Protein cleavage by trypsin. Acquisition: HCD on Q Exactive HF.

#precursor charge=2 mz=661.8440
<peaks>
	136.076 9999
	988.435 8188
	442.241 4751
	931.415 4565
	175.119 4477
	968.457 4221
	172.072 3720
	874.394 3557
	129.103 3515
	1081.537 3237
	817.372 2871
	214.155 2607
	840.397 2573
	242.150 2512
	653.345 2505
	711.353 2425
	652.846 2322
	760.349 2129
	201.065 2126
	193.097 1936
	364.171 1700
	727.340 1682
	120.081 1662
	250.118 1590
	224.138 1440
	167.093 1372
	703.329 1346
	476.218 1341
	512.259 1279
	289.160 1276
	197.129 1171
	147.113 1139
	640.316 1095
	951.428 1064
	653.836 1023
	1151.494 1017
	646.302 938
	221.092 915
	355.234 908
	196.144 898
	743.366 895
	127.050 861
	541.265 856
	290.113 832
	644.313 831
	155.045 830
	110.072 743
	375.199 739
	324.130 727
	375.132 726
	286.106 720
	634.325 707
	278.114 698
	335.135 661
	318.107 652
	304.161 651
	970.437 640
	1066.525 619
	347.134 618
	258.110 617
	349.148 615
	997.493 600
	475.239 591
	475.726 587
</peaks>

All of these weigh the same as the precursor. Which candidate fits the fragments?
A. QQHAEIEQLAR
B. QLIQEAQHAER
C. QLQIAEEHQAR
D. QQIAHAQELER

QLIQEAQHAER (B). How many b and y ions does each candidate match? 1 for A, 11 for B, 7 for C and 2 for D.

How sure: 99%
Peak annotations:
y1+ 175.119
y2+ 304.161
y3+ 375.199
y4+ 512.259
y5+ 640.316
y6+ 711.353
y7+ 840.397
y8+ 968.457
y9+ 1081.537
b2+ 242.150
b3+ 355.234
y8-NH3+ 951.428
y8-H2O++ 475.726
y8-NH3++ 476.218
b2-H2O+ 224.138
a2+ 214.155
imm. H 110.072